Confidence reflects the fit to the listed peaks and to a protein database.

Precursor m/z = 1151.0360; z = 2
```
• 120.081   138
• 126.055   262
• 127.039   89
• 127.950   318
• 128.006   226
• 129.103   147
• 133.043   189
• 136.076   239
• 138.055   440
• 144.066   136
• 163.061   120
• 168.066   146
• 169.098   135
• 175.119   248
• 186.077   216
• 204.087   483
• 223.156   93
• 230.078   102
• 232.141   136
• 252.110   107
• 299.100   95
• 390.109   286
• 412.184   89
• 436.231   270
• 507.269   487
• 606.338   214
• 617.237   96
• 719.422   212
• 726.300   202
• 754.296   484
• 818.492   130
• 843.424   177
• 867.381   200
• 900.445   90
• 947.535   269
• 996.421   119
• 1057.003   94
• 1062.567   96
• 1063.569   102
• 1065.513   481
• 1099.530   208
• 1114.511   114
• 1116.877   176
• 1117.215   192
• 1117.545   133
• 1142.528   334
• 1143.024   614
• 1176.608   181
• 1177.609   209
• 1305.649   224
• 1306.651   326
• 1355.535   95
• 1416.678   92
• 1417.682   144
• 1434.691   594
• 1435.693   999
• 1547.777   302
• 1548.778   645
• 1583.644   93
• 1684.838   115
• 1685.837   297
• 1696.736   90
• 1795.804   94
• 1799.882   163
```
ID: (cam)-DGC(cam)LNHIEENDEVLVAGFGR
Probability: 65%
Close rivals: D(cam)GC(cam)LNHIEENDEVLVAGFGR (confidence 5%)
Positional isomers that this scan does not fully resolve.
Peak assignments, assuming the first: 120.081 imm(F), 133.043 imm(C(cam)), 175.119 y1, 230.078 b2, 232.141 y2, 390.109 b3, 436.231 y4, 507.269 y5, 606.338 y6, 617.237 b5, 719.422 y7, 726.300 a6, 754.296 b6, 818.492 y8, 867.381 b7, 947.535 y9, 996.421 b8, 1062.567 y10, 1063.569 y10 isotope, 1142.528 parent-NH3++, 1143.024 parent-NH3++ isotope, 1176.608 y11, 1177.609 y11 isotope, 1305.649 y12, 1306.651 y12 isotope, 1416.678 y13-H2O, 1417.682 y13-H2O isotope, 1434.691 y13, 1435.693 y13 isotope, 1547.777 y14, 1684.838 y15

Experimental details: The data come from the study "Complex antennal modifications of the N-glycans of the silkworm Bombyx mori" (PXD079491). Sampled organism(s): Bombyx mori. Sample details: extract: HILIC glycopeptide enrichment, trypsin in-solution digest. Proteins were proteolysed with trypsin. Mass spectrometer Q Exactive HF, fragmentation HCD.